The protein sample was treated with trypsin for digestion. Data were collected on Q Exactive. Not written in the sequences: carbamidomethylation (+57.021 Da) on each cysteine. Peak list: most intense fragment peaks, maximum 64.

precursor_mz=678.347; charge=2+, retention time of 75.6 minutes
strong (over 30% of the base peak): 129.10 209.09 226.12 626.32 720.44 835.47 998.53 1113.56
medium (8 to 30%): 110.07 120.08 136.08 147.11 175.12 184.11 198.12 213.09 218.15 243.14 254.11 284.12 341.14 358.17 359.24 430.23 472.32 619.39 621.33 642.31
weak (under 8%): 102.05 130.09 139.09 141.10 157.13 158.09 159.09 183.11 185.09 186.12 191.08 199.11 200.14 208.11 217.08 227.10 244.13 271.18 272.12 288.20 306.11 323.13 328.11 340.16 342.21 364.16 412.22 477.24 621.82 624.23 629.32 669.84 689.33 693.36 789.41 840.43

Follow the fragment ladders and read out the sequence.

Since the precursor at m/z 678.347 has charge 2+, its neutral mass is 1354.679 Da.

y series from the C-terminal end, starting value H2O + H+ (19.018):
y1 175.12: +156.10 = R
y2 288.20: +113.08 = L/I
y3 359.24: +71.04 = A
y4 472.32: +113.08 = L/I
y5 619.39: +147.07 = F
y6 720.44: +101.05 = T
y7 835.47: +115.03 = D
y8 998.53: +163.06 = Y
y9 1113.56: +115.03 = D
Mass difference, last y ion to MH+: 242.13 = a gap consistent with E + L/I, or K + N

The b-ion series, read from the N-terminus, with a start of 1.007 (one proton):
b2 243.14: +242.13 = a gap consistent with E + L/I, or K + N
b3 358.17: +115.03 = D

Combined: [242.13 Da]DYDTFLALR. These steps give only the mass of each gap. L is written for L/I.

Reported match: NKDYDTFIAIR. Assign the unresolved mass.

NK weighs 242.138, for the gap of 242.13.
Whole peptide: calculated 1354.688 Da, measured 1354.679.

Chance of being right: 0.99
Fragment ions: 175.12: y1; 288.20: y2; 359.24: y3; 472.32: y4; 619.39: y5; 720.44: y6; 835.47: y7; 998.53: y8; 1113.56: y9; 621.33: y10++; 243.14: b2; 358.17: b3; 158.09: y1-NH3; 271.18: y2-NH3; 342.21: y3-NH3; 226.12: b2-NH3; 340.16: b3-H2O; 341.14: b3-NH3; 669.84: precursor-NH3++; 217.08: int DT; 244.13: int KD; 477.24: int DTFI; 120.08: imm. F; 136.08: imm. Y